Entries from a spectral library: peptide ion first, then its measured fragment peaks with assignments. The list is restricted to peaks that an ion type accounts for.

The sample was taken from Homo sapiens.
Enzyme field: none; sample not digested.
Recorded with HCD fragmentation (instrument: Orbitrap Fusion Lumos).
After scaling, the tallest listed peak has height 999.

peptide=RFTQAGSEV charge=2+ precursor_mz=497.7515
#1 118.086[276] (y(1))
#2 120.081[53] (F immonium)
#3 189.087[69] (internal SE-CO)
#4 199.071[180] (internal SE-H2O)
#5 217.082[155] (internal SE)
#6 229.118[444] (y(2)-H2O)
#7 247.128[53] (y(2))
#8 258.141[59] (b(4)-H2O^2)
#9 267.145[68] (b(4)^2)
#10 302.664[134] (b(5)^2)
#11 304.177[52] (b(2))
#12 365.685[51] (b(7)-H2O^2)
#13 430.206[140] (b(8)-H2O^2)
#14 533.282[406] (b(4))
#15 576.327[190] (a(5))
#16 604.319[375] (b(5))
#17 633.346[60] (a(6))
#18 661.342[606] (b(6))
#19 720.378[245] (a(7))
#20 730.363[434] (b(7)-H2O)
#21 748.374[610] (b(7))
#22 849.421[322] (a(8))
#23 859.401[75] (b(8)-H2O)
#24 877.416[999] (b(8))
Match probability: 99%

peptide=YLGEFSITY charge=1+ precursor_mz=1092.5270
#1 120.081[546] (F immonium)
#2 136.076[950] (Y immonium)
#3 249.160[999] (a(2))
#4 277.154[826] (b(2))
#5 283.128[551] (y(2))
#6 300.156[973] (internal LGE)
#7 334.140[958] (internal GEF)
#8 334.176[771] (b(3))
#9 447.225[387] (internal LGEF)
#10 463.221[621] (b(4))
#11 697.316[319] (b(6))
Match probability: 95%